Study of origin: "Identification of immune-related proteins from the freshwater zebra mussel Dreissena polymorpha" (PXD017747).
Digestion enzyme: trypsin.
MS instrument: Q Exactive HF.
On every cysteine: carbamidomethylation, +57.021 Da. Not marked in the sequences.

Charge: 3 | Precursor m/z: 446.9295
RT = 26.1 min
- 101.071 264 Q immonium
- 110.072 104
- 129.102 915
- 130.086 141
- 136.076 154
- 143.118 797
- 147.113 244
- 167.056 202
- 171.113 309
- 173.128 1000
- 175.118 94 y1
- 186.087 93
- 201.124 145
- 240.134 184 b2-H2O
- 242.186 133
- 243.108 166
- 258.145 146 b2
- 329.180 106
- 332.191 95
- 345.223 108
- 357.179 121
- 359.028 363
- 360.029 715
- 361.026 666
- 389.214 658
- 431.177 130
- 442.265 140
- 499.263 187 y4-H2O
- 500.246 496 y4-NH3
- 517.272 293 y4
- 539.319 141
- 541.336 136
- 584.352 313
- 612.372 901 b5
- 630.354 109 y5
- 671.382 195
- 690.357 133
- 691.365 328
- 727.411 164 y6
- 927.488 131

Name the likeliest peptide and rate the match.
KELLQPLVNER
ID confidence: 99%